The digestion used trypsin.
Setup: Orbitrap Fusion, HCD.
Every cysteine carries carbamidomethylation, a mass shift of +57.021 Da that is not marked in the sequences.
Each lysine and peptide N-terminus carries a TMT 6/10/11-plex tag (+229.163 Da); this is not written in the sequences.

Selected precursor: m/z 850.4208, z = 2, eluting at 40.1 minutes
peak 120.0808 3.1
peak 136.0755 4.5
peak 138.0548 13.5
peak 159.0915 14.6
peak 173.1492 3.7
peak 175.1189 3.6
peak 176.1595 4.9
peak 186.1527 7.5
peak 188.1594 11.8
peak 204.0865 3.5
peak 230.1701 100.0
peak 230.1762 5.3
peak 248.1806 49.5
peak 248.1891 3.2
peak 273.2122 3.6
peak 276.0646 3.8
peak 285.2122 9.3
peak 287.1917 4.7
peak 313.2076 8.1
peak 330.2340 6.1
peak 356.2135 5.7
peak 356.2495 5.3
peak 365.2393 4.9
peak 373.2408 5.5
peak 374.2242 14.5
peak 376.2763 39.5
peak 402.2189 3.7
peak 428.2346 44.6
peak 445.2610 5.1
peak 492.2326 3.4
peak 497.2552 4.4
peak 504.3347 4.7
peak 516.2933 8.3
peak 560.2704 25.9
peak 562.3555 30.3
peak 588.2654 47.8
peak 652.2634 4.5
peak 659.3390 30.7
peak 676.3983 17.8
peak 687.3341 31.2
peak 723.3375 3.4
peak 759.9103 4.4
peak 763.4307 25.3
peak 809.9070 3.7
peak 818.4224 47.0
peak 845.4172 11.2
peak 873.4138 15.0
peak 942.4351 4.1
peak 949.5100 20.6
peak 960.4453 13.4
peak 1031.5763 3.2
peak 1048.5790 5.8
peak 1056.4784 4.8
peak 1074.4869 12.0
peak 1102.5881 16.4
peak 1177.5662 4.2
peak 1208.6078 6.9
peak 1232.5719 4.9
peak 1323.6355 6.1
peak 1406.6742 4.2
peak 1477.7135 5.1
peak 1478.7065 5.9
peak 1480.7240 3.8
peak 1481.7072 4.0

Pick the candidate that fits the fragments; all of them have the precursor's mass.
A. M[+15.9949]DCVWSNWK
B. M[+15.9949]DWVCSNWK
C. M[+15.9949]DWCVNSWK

A.

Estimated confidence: firm
Matched peaks: y1 at 376.28; y2 at 562.36; y3 at 676.40; y4 at 763.43; y5 at 949.51; y6 at 1048.58; y7 at 1208.61; y8 at 1323.64; b2 at 492.23; b3 at 652.26; b2-CH4SO at 428.23; b3-CH4SO at 588.27; b4-CH4SO at 687.33; b5-CH4SO at 873.41; b6-CH4SO at 960.45; b7-CH4SO at 1074.49; prec-CH4SO(2+) at 818.42; immonium W at 159.09; cleaved tag at 230.17